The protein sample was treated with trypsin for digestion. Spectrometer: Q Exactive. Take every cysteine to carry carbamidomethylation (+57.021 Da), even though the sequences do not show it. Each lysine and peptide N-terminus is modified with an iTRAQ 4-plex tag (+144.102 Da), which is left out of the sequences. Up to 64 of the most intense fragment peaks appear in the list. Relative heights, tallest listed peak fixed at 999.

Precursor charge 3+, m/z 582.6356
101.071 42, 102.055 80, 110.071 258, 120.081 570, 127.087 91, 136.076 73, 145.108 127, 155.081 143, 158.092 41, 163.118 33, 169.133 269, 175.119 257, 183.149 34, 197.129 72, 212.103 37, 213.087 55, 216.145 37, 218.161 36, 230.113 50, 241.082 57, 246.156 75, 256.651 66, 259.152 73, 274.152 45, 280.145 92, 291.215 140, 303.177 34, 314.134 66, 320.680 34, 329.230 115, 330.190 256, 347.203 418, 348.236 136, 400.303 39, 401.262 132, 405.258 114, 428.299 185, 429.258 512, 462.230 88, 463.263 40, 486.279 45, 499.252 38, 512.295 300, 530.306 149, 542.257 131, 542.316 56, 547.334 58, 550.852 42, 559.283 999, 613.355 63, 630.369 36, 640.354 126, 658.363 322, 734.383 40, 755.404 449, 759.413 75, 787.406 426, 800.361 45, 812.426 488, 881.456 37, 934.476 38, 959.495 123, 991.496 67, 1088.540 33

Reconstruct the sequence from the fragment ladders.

The precursor ion (m/z 582.6356, charge 3+) has a neutral mass of 1744.885 Da.

y fragments, read from the C-terminus, starting with one water and one proton (19.018):
y1 175.119: +156.101 = R
y2 246.156: +71.037 = A
y3 347.203: +101.047 = T
y4 462.230: +115.027 = D
y5 559.283: +97.053 = P
y7 755.404: +196.121 = a gap, perhaps P + V
y8 812.426: +57.022 = G
y9 959.495: +147.069 = F
Going from the last y ion to the whole peptide (MH+): 786.40 = a gap of unknown composition

The b series goes from the N-terminus, and its starting value is a proton (1.007):
b1 259.152: +258.145 = N with the terminal +144.10
b2 330.190: +71.038 = A
b3 429.258: +99.068 = V
b4 530.306: +101.048 = T
b5 658.363: +128.057 = Q
b6 787.406: +129.043 = E
b7 934.476: +147.070 = F
b8 991.496: +57.020 = G
b9 1088.540: +97.044 = P

b 1088.540 plus y 559.283 differs from the neutral mass plus two protons by 99.08 = V

Assigned peptide NAVTQEFGPVPDTAR, theoretical mass 1744.887 Da.

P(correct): 0.99
Interpreted peaks:
101.071	Q immonium
102.055	E immonium
120.081	F immonium
127.087	internal GP-CO
145.108	cleaved tag
155.081	internal GP
158.092	y1-NH3
169.133	internal PV-CO
175.119	y1
197.129	internal PV
212.103	internal TQ-H2O
213.087	internal PD
230.113	internal TQ
246.156	y2
259.152	b1
280.145	y5^2
314.134	internal PDT
330.190	b2
347.203	y3
401.262	a3
429.258	b3
462.230	y4
512.295	b4-H2O
530.306	b4
542.257	y5-NH3
559.283	y5
630.369	a5
640.354	b5-H2O
658.363	b5
755.404	y7
759.413	a6
787.406	b6
812.426	y8
934.476	b7
959.495	y9
991.496	b8
1088.540	b9